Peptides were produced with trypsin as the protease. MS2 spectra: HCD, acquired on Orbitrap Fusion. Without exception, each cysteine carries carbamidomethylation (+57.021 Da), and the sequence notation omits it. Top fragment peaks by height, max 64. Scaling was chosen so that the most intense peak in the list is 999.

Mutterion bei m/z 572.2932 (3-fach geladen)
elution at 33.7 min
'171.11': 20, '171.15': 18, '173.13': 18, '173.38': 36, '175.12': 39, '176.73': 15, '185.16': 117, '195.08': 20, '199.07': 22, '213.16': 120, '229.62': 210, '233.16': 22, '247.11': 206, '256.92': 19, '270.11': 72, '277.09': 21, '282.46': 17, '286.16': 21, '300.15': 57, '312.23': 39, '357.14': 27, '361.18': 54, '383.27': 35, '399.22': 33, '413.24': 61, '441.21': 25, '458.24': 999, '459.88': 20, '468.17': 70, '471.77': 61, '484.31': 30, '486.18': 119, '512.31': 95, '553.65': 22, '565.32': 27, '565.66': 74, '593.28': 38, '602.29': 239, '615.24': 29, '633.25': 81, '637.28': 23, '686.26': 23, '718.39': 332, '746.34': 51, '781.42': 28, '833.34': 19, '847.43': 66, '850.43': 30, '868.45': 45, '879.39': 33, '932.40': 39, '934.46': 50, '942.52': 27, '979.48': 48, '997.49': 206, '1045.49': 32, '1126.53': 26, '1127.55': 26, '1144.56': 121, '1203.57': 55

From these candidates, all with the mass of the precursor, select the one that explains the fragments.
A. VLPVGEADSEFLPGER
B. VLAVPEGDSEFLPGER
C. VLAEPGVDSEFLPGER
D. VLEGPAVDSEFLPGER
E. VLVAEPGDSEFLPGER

Which one? E, VLVAEPGDSEFLPGER. Ion types: b and y; matched: 13 for A, 14 for B, 14 for C, 14 for D and 18 for E.

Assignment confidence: very high, 99%
Peak annotations: {"int. VA": 171.11, "y1": 175.12, "a2": 185.16, "b2": 213.16, "y4++": 229.62, "int. PGD": 270.11, "y5++": 286.16, "int. VAE": 300.15, "b3": 312.23, "int. PGDS": 357.14, "y3": 361.18, "b4": 383.27, "int. LVAE": 413.24, "y4-NH3": 441.21, "y4": 458.24, "a5": 484.31, "int. PGDSE": 486.18, "b5": 512.31, "y11-H2O++": 593.28, "y11++": 602.29, "int. PGDSEF": 633.25, "y6": 718.39, "b8": 781.42, "y7": 847.43, "b9-H2O": 850.43, "b9": 868.45, "y8": 934.46, "b10-H2O": 979.48, "b10": 997.49, "b11": 1144.56, "y11": 1203.57}